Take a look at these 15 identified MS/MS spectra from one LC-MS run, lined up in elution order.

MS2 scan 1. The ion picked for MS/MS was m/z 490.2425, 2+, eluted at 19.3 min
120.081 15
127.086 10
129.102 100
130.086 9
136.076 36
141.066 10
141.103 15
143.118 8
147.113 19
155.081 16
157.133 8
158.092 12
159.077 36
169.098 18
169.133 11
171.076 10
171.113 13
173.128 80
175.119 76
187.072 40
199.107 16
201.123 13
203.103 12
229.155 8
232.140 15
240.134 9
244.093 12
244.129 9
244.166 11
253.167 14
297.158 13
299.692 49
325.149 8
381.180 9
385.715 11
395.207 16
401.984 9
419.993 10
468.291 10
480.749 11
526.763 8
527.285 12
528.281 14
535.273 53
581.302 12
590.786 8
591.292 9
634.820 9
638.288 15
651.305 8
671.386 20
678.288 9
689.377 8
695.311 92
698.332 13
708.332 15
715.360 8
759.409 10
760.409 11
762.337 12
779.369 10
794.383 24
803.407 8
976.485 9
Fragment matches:
  147.113 y1
  651.305 y5
  779.369 y6
  201.123 b2
  129.102 y1-H2O
  130.086 y1-NH3
  244.129 y2-H2O
  715.360 y6-CH4SO
  762.337 y6-NH3
  381.180 y6-H2O++
  173.128 a2
Best candidate: TVQELM(ox)DK
Confidence: 90%
Next best: none
Modifications: oxidation on M6 | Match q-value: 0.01

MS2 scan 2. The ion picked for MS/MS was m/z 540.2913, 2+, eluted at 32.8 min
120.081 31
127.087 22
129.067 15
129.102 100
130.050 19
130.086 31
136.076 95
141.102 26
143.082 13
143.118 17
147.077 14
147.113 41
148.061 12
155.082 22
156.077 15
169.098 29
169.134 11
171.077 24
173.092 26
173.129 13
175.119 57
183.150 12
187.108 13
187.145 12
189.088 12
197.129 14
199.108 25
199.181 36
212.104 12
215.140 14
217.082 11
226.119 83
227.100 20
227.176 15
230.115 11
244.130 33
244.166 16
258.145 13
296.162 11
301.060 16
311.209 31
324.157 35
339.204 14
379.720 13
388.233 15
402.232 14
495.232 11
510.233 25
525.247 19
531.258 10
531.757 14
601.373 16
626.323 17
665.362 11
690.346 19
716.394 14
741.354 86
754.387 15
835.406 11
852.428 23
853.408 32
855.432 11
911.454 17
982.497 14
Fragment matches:
  147.113 y1
  690.346 y7
  853.408 y8
  227.176 b2
  129.102 y1-H2O
  130.086 y1-NH3
  258.145 y2-H2O
  835.406 y8-H2O
  199.181 a2
  136.076 imm. Y
Best candidate: ILYGGSVNEK
Confidence: 90%
Next best: none
Modifications: none | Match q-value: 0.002

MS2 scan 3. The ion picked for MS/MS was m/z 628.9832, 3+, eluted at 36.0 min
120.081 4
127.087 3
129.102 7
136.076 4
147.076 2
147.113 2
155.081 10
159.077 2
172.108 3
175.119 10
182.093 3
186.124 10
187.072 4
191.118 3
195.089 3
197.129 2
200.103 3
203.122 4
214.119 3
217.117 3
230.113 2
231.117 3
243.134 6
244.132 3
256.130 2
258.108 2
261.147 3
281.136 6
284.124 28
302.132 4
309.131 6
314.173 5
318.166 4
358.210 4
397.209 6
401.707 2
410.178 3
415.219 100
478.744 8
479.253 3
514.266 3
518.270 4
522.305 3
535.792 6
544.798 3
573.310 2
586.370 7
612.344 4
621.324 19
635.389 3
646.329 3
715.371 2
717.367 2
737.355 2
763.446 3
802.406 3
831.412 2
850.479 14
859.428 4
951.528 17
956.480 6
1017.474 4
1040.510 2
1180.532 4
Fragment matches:
  175.119 y1
  518.270 y5
  646.329 y6
  717.367 y7
  831.412 y8
  1017.474 y10
  1180.532 y11
  737.355 y14++
  200.103 b2
  182.093 b2-H2O
  172.108 a2
  136.076 imm. Y
Best candidate: QAIVVGHYGENAQASNAR
Confidence: 90%
Next best: none
Modifications: none | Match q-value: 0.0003

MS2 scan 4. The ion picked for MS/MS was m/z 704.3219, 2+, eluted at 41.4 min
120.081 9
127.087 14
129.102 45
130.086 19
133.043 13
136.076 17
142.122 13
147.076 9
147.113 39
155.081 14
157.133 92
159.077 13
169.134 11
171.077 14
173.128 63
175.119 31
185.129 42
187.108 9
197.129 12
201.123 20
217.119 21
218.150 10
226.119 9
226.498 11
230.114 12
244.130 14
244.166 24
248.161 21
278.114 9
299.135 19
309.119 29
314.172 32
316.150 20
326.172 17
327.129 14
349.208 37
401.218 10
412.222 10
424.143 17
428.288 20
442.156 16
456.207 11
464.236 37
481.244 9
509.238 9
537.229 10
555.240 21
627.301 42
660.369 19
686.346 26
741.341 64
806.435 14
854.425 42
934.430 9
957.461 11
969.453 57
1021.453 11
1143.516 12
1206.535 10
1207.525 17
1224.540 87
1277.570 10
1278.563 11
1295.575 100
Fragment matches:
  147.113 y1
  244.166 y2
  1021.453 y9
  1207.525 y11
  201.123 b2
  316.150 b3
  129.102 y1-H2O
  130.086 y1-NH3
  1143.516 y11-CH4SO
  456.207 b5-H2O
  173.128 a2
Best candidate: SLDASAM(ox)DLDEPK
Confidence: 99%
Next best: none
Modifications: oxidation on M7 | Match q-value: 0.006

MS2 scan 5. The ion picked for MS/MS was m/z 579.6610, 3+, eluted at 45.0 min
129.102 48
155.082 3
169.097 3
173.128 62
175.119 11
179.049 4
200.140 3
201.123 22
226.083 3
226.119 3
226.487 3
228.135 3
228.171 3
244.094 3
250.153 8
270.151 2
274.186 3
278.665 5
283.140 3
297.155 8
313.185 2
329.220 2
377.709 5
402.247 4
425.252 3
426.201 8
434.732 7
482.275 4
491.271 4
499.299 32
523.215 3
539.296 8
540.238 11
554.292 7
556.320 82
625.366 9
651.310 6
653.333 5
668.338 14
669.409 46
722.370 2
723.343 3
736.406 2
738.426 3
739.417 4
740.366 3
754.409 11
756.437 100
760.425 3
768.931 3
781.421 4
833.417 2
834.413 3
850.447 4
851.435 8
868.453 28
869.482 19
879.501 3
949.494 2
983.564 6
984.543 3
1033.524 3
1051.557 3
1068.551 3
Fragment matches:
  175.119 y1
  274.186 y2
  402.247 y3
  499.299 y4
  250.153 y4++
  556.320 y5
  278.665 y5++
  669.409 y6
  756.437 y7
  983.564 y9
  768.931 y14++
  201.123 b2
  329.220 b3
  625.366 b6
  313.185 b6++
  754.409 b7
  377.709 b7++
  868.453 b8
  434.732 b8++
  491.271 b9++
  482.275 y4-NH3
  539.296 y5-NH3
  270.151 y5-NH3++
  738.426 y7-H2O
  739.417 y7-NH3
  736.406 b7-H2O
  850.447 b8-H2O
  851.435 b8-NH3
  173.128 a2
  155.082 internal GP
  169.097 internal PA
  200.140 internal NI-CO
  226.083 internal EN-H2O
  226.119 internal PQ
  228.135 internal NI
  228.171 internal VK
  244.094 internal EN
  283.140 internal GPQ
  297.155 internal PAQ
  425.252 internal KPAQ
  426.201 internal PAQE
  540.238 internal PAQEN
Best candidate: TVKPAQENISLGPQVR
Confidence: 99%
Next best: none
Modifications: none | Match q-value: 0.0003

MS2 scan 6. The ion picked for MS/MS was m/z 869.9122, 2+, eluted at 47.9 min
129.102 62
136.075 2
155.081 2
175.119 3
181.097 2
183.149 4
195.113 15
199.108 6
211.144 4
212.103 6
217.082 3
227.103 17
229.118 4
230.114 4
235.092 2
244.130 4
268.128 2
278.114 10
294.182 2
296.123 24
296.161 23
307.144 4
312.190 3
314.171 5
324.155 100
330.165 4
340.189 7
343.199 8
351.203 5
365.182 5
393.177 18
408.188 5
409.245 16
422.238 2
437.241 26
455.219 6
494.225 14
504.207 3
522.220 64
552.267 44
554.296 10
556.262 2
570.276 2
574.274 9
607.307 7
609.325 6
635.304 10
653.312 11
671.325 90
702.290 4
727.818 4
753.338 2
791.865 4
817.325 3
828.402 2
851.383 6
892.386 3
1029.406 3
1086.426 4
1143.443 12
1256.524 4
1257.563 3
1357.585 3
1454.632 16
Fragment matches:
  307.144 y2
  408.188 y3
  702.290 y5
  817.325 y6
  1029.406 y8
  1086.426 y9
  1143.443 y10
  1256.524 y11
  1357.585 y12
  1454.632 y13
  727.818 y13++
  791.865 y14++
  129.102 a2
  136.075 imm. Y
Best candidate: GVKPTIGGPDDYMTC(cam)K
Confidence: 99%
Next best: none
Modifications: carbamidomethylation on C15 | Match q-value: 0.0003

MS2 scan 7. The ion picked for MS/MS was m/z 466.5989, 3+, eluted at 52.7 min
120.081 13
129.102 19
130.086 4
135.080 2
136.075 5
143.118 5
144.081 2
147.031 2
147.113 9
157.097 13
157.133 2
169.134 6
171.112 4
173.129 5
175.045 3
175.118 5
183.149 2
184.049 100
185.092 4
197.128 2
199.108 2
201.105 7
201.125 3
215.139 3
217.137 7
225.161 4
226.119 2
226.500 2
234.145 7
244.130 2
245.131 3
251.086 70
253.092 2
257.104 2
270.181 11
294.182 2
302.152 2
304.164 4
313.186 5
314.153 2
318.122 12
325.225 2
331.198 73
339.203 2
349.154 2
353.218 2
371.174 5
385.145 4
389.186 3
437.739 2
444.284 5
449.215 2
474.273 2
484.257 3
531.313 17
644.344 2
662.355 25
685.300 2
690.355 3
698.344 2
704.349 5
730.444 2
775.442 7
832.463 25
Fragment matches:
  147.113 y1
  314.153 y5++
  698.344 y6
  294.182 b5++
  129.102 y1-H2O
  130.086 y1-NH3
  225.161 b2-NH3
  120.081 imm. F
Best candidate: KIPTFLADHVEK
Confidence: 90%
Next best: none
Modifications: none | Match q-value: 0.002
Likely co-fragmented peptide: VGLMSIPSK/2 at m/z 466.27, with b2 157.097, y2 234.145, b3 270.181, y3 331.198, y4 444.284, y5 531.313, y6 662.355, y7 775.442, y8 832.463

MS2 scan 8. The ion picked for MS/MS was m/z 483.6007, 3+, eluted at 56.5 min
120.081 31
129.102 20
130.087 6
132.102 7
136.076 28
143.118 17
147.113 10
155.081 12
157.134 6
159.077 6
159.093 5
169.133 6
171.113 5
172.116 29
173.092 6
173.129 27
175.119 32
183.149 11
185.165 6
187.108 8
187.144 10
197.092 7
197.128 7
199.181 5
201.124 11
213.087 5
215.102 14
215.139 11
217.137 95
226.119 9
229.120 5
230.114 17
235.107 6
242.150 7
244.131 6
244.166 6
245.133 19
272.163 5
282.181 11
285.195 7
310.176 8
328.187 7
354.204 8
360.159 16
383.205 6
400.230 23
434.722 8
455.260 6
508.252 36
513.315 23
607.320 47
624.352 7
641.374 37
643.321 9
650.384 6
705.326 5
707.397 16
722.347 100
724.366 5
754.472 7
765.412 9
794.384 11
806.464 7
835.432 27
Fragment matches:
  175.119 y1
  650.384 y5
  707.397 y6
  354.204 y6++
  806.464 y7
  643.321 b6
Best candidate: EEISALVGPIHQR
Confidence: 90%
Next best: none
Modifications: none | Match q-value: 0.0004

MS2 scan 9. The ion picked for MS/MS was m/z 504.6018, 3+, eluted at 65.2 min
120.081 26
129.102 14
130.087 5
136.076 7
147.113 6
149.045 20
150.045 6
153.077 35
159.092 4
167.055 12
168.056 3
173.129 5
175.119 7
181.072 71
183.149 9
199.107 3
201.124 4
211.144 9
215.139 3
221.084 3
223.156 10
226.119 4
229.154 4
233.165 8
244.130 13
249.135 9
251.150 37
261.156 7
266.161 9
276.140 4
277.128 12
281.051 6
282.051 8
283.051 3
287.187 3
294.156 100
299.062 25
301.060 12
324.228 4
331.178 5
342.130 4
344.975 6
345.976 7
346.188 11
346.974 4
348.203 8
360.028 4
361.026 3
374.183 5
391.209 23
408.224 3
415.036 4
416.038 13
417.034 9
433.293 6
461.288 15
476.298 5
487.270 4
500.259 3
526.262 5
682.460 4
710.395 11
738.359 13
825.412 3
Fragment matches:
  175.119 y1
  500.259 y4
  710.395 y6
  526.262 y9++
  261.156 b2
  233.165 a2
  120.081 imm. F
Best candidate: IFLSPEDPLSHTR
Confidence: 90%
Next best: none
Modifications: none | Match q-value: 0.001

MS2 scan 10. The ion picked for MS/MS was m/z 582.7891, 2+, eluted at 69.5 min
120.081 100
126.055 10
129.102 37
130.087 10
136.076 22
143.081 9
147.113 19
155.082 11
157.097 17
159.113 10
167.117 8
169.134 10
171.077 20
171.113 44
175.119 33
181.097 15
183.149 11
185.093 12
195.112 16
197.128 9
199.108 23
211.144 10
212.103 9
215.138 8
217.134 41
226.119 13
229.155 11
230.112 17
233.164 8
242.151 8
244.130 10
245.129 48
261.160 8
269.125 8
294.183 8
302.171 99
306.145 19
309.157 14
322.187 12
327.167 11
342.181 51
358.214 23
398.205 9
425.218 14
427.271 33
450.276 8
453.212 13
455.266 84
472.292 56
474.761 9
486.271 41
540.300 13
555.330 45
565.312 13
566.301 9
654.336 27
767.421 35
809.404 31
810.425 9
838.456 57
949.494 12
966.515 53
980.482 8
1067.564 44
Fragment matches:
  147.113 y1
  294.183 y2
  450.276 y4
  980.482 y9
  185.093 b2
  453.212 b5
  129.102 y1-H2O
  130.087 y1-NH3
  157.097 a2
  425.218 a5
  120.081 imm. F
Best candidate: SPGNPFDVGFK
Confidence: 99%
Next best: none
Modifications: none | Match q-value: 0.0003

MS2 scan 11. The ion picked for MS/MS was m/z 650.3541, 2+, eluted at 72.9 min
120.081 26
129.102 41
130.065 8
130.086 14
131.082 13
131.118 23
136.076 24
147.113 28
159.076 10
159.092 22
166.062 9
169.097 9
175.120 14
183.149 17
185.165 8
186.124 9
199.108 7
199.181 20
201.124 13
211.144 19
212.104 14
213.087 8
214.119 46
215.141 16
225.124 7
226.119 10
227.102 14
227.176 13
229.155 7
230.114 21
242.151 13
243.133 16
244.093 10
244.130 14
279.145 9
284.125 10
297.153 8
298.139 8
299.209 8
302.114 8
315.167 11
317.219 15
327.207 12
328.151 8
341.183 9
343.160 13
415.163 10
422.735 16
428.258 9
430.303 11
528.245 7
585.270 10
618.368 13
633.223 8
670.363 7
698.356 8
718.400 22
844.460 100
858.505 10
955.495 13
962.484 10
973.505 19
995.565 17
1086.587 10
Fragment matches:
  147.113 y1
  317.219 y3
  430.303 y4
  618.368 y6
  844.460 y8
  422.735 y8++
  973.505 y9
  1086.587 y10
  214.119 b3
  327.207 b4
  129.102 y1-H2O
  130.086 y1-NH3
  299.209 y3-H2O
  955.495 y9-H2O
  186.124 a3
  284.125 internal PEG
  415.163 internal PEGM
  585.270 internal PEGMIG
Best candidate: GGVLEPEGMIGIK
Confidence: 99%
Next best: none
Modifications: none | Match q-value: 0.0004

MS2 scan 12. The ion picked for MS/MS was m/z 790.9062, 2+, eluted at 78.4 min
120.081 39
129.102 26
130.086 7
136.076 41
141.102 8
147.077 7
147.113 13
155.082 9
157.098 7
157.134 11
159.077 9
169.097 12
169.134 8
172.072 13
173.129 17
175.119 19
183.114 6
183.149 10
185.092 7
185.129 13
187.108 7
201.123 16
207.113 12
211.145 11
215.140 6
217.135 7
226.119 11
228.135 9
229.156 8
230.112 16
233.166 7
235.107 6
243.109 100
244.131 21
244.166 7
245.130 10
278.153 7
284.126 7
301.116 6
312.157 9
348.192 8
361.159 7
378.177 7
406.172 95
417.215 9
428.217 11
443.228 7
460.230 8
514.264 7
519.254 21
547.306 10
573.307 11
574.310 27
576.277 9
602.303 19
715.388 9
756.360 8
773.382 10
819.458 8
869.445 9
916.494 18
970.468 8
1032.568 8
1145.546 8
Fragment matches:
  147.113 y1
  278.153 y2
  756.360 y6
  869.445 y7
  185.129 b2
  129.102 y1-H2O
  130.086 y1-NH3
  157.134 a2
  136.076 imm. Y
Best candidate: LAAGGDAGVISLYDMK
Confidence: 90%
Next best: none
Modifications: none | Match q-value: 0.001

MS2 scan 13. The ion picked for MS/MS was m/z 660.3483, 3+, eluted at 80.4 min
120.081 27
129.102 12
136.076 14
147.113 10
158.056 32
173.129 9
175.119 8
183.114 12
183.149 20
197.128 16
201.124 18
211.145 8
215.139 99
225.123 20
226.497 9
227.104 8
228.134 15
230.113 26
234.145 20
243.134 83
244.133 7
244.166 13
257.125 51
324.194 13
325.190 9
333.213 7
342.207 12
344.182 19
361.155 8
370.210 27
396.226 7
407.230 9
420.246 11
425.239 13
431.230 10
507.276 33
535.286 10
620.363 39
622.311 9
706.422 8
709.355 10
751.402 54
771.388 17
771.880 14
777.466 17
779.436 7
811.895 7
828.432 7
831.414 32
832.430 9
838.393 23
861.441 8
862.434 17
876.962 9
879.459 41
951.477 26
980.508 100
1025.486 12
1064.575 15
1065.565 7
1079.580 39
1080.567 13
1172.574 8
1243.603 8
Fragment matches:
  175.119 y1
  831.414 y8
  1025.486 y10
  1172.574 y11
  1243.603 y12
  622.311 y12++
  771.388 y16++
  228.134 b2
  325.190 b3
  535.286 b6-NH3
  120.081 imm. F
Best candidate: INPLGGAIAFGHPLGC(cam)TGAR
Confidence: 90%
Next best: none
Modifications: carbamidomethylation on C16 | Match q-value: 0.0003

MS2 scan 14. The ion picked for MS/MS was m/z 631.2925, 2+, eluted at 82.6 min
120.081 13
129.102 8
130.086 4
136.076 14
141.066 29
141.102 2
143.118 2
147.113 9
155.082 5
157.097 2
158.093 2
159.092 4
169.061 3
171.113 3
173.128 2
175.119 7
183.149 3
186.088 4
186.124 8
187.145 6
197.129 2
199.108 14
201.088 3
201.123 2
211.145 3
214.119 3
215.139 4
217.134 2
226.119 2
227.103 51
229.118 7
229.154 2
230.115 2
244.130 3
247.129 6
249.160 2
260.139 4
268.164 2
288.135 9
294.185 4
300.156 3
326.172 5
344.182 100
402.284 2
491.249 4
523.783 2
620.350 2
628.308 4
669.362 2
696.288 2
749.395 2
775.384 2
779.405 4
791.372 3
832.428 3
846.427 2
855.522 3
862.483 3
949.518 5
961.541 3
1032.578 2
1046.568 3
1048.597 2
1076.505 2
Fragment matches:
  147.113 y1
  294.185 y2
  669.362 y5
  832.428 y6
  1076.505 y8
  186.088 b2
  129.102 y1-H2O
  130.086 y1-NH3
  169.061 b2-NH3
  158.093 a2
  120.081 imm. F
  136.076 imm. Y
Best candidate: ANDEYDFLFK
Confidence: 90%
Next best: none
Modifications: none | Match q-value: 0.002

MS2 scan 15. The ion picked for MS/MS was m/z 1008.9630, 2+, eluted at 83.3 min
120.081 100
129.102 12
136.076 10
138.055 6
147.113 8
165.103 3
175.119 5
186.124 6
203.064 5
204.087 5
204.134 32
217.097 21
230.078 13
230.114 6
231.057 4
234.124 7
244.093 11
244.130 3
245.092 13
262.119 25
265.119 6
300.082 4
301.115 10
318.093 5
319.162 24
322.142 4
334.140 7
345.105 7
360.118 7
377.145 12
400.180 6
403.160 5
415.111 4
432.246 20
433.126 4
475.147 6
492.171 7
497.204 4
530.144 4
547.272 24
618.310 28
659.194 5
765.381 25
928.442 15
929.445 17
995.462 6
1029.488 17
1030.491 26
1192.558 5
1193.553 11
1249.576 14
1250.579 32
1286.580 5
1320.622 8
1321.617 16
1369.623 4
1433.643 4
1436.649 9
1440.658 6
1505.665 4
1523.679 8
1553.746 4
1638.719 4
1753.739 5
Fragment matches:
  175.119 y1
  995.462 y8
  1286.580 y10
  1433.643 y11
  244.093 b2
  301.115 b3
  400.180 b4
  1192.558 b11
  1321.617 b12
  1369.623 y11-CH4SO
  1440.658 y12-CH4SO
  1553.746 y13-CH4SO
  1638.719 b15-H2O
  136.076 imm. Y
Best candidate: NEGVLAM(ox)YQGLESTM(ox)WR
Confidence: 90%
Next best: none
Modifications: oxidation on M7 and oxidation on M15 | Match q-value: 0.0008

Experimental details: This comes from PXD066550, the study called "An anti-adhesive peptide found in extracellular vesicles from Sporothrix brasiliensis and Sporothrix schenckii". The biological material was derived from Sporothrix sp. EVs lyophilized, bead-lysed in 8 M urea, reduced (DTT), alkylated (iodoacetamide), trypsin-digested, stage-tip desalted; nanoLC C18 90-min gradient on Orbitrap Exploris 480, DDA with HCD. The digestion used trypsin. Instrument used: Orbitrap Exploris 480. Fragmentation used: HCD.